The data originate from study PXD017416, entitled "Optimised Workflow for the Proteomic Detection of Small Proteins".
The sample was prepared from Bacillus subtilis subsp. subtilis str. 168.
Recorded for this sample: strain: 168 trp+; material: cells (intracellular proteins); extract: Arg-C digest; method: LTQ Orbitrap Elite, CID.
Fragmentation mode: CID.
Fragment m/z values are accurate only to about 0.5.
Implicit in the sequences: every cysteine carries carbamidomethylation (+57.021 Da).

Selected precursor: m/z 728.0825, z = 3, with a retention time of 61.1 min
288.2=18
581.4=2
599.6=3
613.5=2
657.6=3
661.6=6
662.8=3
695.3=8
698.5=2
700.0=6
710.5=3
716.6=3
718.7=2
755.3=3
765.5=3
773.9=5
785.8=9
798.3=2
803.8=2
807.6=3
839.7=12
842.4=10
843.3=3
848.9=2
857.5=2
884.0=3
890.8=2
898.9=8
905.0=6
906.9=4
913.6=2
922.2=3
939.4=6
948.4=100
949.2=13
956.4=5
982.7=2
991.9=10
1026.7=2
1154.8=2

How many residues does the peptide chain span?
20 amino acid residues.

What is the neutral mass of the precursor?
By the relation M = (m/z − 1.00728) × 3, M is 2181.226 Da.

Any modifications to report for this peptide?
None to report.

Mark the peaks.
ion	m/z
y2	288.2
y12^2	657.6
y14^2	785.8
y15^2	842.4
y16^2	898.9
y18^2	991.9
b9	982.7
b17^2	890.8
b18^2	948.4

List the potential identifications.
VTADLIQKIASAVRLAEDIR
Est. probability: 99%
Competing matches: none found

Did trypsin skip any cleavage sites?
Cleavage did not occur after K8 and R14; the total is 2.